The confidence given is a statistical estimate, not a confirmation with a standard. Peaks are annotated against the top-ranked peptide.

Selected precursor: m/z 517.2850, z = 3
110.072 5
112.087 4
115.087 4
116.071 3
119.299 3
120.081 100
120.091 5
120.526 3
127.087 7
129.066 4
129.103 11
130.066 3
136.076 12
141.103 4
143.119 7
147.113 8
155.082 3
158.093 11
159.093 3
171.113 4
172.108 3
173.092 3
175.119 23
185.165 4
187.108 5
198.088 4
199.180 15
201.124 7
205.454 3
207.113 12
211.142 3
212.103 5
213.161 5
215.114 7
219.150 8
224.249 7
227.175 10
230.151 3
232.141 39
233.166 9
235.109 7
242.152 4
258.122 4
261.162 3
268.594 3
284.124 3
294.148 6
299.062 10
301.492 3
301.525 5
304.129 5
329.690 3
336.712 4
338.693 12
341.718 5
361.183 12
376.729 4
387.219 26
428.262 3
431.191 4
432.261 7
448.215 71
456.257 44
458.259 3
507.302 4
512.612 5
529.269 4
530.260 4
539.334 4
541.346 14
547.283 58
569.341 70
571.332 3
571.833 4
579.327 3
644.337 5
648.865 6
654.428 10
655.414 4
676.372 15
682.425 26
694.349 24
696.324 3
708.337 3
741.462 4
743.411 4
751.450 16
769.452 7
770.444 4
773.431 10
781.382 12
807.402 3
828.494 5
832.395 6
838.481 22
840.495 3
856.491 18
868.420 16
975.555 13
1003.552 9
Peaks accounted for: y1 (175.119); y2 (232.141); y3 (361.183); y4 (448.215); y5 (547.283); y6 (694.349); y7 (781.382); y8 (868.420); b3 (456.257); b4 (569.341); b5 (682.425); b5²⁺ (341.718); b6 (769.452); b7 (856.491); b8 (1003.552); y1-NH3 (158.093); y2-NH3 (215.114); y4-NH3 (431.191); y5-H2O (529.269); y5-NH3 (530.260); b6-H2O (751.450); b7-H2O (838.481); a3 (428.262); a4 (541.346); a5 (654.428); a6 (741.462); a7 (828.494); internal-VS (187.108); internal-IL-CO (199.180); internal-LS (201.124); internal-SF-CO (207.113); internal-IL (227.175); internal-SF (235.109); R-NH3 immonium (112.087); F immonium (120.081)
Putative IDs: {"(cam)-RLEILSSFVSEGR": "55%", "RLE(cam)ILSSFVSEGR": "10%"}
Localization is not certain.
Observed mass: 1548.833 Da

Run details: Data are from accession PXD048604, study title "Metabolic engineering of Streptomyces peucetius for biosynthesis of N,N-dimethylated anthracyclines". Biological source: Streptomyces peucetius subsp. caesius. Proteolytic enzyme: trypsin. Mass spectrometer Q Exactive HF, fragmentation HCD.